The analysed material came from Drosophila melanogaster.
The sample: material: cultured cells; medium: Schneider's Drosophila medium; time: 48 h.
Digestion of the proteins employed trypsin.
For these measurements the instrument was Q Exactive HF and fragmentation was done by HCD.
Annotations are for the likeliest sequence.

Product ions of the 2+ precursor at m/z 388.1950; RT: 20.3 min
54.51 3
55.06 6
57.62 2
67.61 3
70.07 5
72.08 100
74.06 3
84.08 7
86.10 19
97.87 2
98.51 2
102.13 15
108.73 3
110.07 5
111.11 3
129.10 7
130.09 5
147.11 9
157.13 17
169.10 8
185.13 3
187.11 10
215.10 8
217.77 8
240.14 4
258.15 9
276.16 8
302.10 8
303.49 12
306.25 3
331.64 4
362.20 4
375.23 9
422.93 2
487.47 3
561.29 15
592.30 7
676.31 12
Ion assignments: imm V = 72.08, y5 = 561.29, y6 = 676.31, a2 = 187.11, y2-H2O = 258.15, y3 = 375.23, y1 = 147.11, b2 = 215.10, y2 = 276.16, internal-DGE = 302.10, y1-H2O = 129.10, imm K-NH3 = 84.08, y1-NH3 = 130.09
Proposed sequence: VDGEVEK
Match confidence: 99%
Other candidates: -
Modified residues: none
Molecular formula: C32H54N8O14
Monoisotopic mass: 774.3759 Da
Mass error: -0.6 ppm
Matched intensity: 58%
Cleavages seen: 5 of 6
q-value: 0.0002
Species: Drosophila melanogaster
Order not shown by the fragments: G3-E4